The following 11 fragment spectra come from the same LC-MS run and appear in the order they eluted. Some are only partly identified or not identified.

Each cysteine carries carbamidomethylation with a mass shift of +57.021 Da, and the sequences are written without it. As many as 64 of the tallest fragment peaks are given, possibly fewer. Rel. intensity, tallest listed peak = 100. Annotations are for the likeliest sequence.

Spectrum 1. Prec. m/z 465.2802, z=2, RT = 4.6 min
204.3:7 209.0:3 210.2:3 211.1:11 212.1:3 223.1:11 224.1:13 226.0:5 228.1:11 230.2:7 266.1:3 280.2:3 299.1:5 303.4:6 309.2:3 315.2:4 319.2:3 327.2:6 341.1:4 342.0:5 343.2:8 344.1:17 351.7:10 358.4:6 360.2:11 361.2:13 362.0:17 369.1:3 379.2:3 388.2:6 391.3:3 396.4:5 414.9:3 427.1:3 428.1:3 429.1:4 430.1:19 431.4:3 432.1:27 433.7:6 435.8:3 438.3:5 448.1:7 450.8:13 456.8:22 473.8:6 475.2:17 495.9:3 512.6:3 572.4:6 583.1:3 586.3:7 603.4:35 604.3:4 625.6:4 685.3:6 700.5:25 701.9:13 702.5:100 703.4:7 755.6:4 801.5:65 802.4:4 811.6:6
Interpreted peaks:
- 702.5: y6
- 801.5: y7
- 603.4: y5
- 475.2: y4
- 211.1: b2-NH3
- 228.1: b2
- 351.7: y6(2+)
- 703.4: y6 iso1
- 586.3: y5-NH3
- 388.2: y3
- 327.2: b3
- 438.3: b4-NH3
- 755.6: b7
- 802.4: y7 iso1
- 604.3: y5 iso1
- 309.2: b3-H2O
- 210.2: b2-H2O
Call: KVVQSVNR (confidence 95%)
Formula: C39H72N14O12
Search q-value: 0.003
Neutral mass: 928.546 Da

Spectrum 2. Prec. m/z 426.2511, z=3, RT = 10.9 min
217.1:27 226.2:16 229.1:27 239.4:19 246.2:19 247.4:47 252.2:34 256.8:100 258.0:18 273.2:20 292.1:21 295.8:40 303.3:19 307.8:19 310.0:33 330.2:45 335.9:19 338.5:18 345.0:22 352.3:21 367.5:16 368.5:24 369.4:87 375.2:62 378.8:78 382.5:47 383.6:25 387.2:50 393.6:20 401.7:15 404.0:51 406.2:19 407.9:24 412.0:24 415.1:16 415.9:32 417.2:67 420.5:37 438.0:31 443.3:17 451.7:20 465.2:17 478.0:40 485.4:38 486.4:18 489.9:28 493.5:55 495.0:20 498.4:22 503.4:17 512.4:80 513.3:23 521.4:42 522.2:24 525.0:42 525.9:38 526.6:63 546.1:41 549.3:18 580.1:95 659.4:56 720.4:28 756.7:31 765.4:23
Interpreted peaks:
- 512.4: y4
- 378.8: y6(2+)
- 375.2: y3
- 659.4: y5
- 330.2: y5(2+)
- 521.4: b4
- 420.5: precursor-H2O(3+)
- 310.0: b5(2+)
- 765.4: b6
- 513.3: y4 iso1
- 451.7: b7(2+)
- 503.4: b4-H2O
Call: VRKHPFHVTR (confidence 50%)
Neutral mass: 1275.731 Da

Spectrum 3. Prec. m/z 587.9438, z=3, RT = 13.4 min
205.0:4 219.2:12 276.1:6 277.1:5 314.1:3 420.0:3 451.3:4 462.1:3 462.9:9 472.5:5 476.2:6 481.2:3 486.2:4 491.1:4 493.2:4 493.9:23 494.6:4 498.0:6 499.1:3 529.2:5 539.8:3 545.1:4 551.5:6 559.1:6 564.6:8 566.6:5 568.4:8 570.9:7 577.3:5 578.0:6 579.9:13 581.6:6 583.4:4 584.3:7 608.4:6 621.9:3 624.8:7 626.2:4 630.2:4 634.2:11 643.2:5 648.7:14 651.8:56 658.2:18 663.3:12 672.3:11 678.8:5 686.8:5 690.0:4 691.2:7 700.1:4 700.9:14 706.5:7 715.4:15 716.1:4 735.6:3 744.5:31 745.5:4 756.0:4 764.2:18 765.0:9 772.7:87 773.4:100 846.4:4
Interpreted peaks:
- 772.7: y15(2+)
- 715.4: y13(2+)
- 219.2: b2
- 462.9: b9(2+)
- 568.4: y5
- 276.1: b3
Call: AFGGQSNDFGRGGQAHR (confidence 70%)
Neutral mass: 1760.810 Da

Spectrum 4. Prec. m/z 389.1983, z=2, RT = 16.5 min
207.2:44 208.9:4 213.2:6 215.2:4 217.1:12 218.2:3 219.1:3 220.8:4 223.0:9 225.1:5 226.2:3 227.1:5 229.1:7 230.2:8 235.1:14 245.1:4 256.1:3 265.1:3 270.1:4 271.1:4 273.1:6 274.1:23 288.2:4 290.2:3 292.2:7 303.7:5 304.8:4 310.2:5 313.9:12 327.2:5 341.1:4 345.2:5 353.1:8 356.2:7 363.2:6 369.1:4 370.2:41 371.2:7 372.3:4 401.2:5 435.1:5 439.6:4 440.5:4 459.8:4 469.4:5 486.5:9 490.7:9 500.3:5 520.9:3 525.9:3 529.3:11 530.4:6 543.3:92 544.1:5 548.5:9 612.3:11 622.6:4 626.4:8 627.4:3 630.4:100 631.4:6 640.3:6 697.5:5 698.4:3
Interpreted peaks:
- 630.4: y6
- 543.3: y5
- 207.2: a2
- 370.2: y3-NH3
- 274.1: b3-H2O
- 235.1: b2
- 217.1: b2-H2O
- 612.3: y6-H2O
- 486.5: y4
- 292.2: b3
- 371.2: y3-NH3 iso1
- 631.4: y6 iso1
- 544.1: y5 iso1
- 290.2: y2
Call: FSGVPDR (confidence 60%)
Neutral mass: 776.382 Da

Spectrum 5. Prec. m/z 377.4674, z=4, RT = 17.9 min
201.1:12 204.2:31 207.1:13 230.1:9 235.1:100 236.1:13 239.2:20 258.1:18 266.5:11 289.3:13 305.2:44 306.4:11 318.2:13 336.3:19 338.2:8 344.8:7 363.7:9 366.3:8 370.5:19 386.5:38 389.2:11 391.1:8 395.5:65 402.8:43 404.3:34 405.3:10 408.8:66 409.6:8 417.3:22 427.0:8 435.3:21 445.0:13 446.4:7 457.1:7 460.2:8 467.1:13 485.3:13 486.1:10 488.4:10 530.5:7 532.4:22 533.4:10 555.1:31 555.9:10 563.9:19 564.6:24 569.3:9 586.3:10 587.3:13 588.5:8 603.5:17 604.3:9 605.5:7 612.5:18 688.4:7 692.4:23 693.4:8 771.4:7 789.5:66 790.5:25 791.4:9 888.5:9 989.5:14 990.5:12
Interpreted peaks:
- 789.5: y7
- 395.5: y7(2+)
- 305.2: y3
- 404.3: y4
- 204.2: y2
- 790.5: y7 iso1
- 692.4: y6
- 532.4: y5
- 563.9: y10(2+)
- 612.5: y11(2+)
- 989.5: y9
- 445.0: y8(2+)
- 533.4: y5 iso1
- 405.3: y4 iso1
- 488.4: b9(2+)
- 888.5: y8
- 693.4: y6 iso1
- 446.4: y12(3+)
- 771.4: y7-H2O
- 688.4: y13-H2O(2+)
Call: IGLPHTVPCKVTGK (confidence 99%)
Formula: C67H115N19O18S
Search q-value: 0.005
Neutral mass: 1505.840 Da

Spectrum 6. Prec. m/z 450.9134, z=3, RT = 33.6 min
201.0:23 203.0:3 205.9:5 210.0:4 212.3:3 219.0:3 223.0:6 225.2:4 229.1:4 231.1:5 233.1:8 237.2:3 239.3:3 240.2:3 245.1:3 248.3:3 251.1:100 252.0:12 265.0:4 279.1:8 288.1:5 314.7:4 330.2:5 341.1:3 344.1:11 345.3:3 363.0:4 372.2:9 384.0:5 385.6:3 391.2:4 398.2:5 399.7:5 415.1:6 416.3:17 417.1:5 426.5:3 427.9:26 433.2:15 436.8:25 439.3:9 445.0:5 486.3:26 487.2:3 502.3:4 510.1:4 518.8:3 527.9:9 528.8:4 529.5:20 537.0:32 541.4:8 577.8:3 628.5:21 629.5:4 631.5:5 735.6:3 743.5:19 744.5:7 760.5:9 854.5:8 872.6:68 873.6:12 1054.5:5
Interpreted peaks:
- 251.1: a2
- 872.6: y7
- 537.0: y9(2+)
- 427.9: y7-H2O(2+)
- 486.3: y8(2+)
- 436.8: y7(2+)
- 628.5: y5
- 529.5: y4
- 743.5: y6
- 416.3: y3
- 873.6: y7 iso1
- 527.9: y9-H2O(2+)
- 372.2: y6(2+)
- 279.1: b2
- 854.5: y7-H2O
- 744.5: y6 iso1
- 629.5: y5 iso1
Call: DYTVEDVLKLR (confidence 99%)
Formula: C60H99N15O20
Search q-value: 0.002
Neutral mass: 1349.718 Da

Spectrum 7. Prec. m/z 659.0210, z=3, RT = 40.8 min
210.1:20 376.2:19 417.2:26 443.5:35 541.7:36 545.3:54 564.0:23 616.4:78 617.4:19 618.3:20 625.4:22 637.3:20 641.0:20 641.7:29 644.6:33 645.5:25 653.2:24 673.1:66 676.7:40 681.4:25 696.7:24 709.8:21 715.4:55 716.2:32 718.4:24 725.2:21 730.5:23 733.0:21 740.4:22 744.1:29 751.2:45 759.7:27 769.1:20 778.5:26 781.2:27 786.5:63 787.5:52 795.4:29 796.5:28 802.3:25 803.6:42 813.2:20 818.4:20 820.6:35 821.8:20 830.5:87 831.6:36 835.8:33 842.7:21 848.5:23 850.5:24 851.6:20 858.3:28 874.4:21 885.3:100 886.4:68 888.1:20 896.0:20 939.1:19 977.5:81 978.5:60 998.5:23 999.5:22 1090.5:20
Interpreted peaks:
- 830.5: y7
- 977.5: y8
- 616.4: y5
- 786.5: b8
- 978.5: y8 iso1
- 715.4: y6
- 545.3: y4
- 831.6: y7 iso1
- 443.5: b9(2+)
- 417.2: y3
- 653.2: precursor-H2O(3+)
- 998.5: b10
- 1090.5: y9
- 617.4: y5 iso1
Call: KTADGAELVIFDVAQLER (confidence 99%)
Formula: C87H143N23O29
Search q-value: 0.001
Neutral mass: 1974.041 Da

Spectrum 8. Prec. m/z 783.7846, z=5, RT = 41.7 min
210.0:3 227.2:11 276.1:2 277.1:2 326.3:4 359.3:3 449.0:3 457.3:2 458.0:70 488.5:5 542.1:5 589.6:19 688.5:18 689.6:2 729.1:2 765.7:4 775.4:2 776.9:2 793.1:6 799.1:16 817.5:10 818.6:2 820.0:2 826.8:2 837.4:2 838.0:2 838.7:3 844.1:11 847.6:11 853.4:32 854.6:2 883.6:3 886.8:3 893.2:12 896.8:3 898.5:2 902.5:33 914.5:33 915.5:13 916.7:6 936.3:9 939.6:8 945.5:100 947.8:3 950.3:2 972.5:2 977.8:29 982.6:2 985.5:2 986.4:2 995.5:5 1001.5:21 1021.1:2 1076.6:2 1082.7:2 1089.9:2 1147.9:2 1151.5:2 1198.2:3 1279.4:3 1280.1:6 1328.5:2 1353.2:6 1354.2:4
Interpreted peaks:
- 945.5: b23(3+)
- 458.0: y8(2+)
- 902.5: b22(3+)
- 914.5: y8
- 853.4: b21(3+)
- 977.8: b24(3+)
- 1001.5: b25(3+)
- 589.6: y5
- 688.5: y6
- 915.5: y8 iso1
- 847.6: b7
- 817.5: y7
- 488.5: y4
- 542.1: y10(2+)
- 947.8: b16(2+)
- 1279.4: b21(2+)
- 359.3: y3
- 883.6: b15(2+)
- 985.5: y9
- 1021.1: b17(2+)
- 1082.7: y10
- 689.6: y6 iso1
- 818.6: y7 iso1
Call: KFAWSNLWGGREYGLQFHDTYFEPAPEVTEALR (confidence 99%)
Formula: C183H256N46O51
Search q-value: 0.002
Neutral mass: 3913.887 Da

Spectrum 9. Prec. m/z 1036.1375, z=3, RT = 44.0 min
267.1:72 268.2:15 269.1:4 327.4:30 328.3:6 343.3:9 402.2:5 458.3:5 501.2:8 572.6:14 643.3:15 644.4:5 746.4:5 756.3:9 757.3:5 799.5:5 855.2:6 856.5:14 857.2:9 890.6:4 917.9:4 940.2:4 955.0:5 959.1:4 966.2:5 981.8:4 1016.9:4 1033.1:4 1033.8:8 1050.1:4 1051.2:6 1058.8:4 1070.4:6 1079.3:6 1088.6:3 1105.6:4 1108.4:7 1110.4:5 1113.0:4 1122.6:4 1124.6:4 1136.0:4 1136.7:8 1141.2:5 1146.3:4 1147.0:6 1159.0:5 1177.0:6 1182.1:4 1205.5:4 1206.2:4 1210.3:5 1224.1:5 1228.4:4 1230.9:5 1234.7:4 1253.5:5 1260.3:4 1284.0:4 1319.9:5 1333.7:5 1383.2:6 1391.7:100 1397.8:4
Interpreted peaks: -
Call: unidentified
Neutral mass: 3105.391 Da

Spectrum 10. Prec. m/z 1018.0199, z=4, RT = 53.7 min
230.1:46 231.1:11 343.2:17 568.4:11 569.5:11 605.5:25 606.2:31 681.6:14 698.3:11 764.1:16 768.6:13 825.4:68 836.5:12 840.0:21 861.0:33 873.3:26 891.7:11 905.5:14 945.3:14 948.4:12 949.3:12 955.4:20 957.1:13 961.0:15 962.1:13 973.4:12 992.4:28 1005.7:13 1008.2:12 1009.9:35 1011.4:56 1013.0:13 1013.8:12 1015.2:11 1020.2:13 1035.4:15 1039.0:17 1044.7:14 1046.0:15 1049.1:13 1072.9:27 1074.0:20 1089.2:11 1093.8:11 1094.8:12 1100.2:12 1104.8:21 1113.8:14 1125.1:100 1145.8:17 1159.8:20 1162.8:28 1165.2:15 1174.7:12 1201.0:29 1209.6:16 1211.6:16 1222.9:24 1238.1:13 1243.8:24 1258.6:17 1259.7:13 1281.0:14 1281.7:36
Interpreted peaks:
- 825.4: y13(2+)
- 1011.4: b17(2+)
- 230.1: b2
- 1162.8: y19(2+)
- 873.3: b15(2+)
- 605.5: y9(2+)
- 343.2: b3
- 1209.6: y9
- 1281.0: y32(3+)
- 836.5: y6
- 1089.2: y18(2+)
- 698.3: b6
Call: TQLQNIGVLEGEFCRFETQVAPINDPYLKVEWFK (confidence 90%)
Formula: C187H282N46O54S
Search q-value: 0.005
Neutral mass: 4068.050 Da

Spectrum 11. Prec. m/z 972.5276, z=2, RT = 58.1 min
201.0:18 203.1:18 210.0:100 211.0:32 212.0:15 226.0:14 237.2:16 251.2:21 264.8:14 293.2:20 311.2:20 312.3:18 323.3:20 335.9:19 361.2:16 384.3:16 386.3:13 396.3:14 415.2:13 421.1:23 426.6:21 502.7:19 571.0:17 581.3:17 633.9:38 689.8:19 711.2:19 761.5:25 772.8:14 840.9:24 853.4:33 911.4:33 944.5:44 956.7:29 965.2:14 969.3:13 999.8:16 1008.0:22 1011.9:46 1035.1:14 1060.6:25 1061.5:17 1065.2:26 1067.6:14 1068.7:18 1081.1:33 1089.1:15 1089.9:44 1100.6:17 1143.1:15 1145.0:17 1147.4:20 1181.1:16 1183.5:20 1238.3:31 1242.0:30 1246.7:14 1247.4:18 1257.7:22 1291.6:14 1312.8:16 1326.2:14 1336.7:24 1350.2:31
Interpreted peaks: -
Call: no confident match
Neutral mass: 1943.041 Da

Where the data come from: Source species: Caenorhabditis elegans. The study profiles the amyloid proteome of Caenorhabditis elegans, comparing wild-type (N2) worms with an mstr strain. Amyloids were enriched from young adult worms and analysed by bottom-up proteomics. Young adult worms homogenized in NP-40 lysis buffer, Benzonase-treated; insoluble pellet washed, amyloids recovered in water washes and salted out with 200 mM NaCl; trypsin and chymotrypsin digestion; Orbitrap Fusion Lumos LC-MS/MS. Conditions of this sample: strain: N2; genotype: wild type; material: whole worms; time: young adult; extract: amyloid enrichment (water-recovered, NaCl-precipitated insoluble fraction). Proteins were subjected to digestion with trypsin. Instrument used: Orbitrap Fusion Lumos. Fragmentation used: HCD. MS2 resolution: low (0.5 m/z tolerance).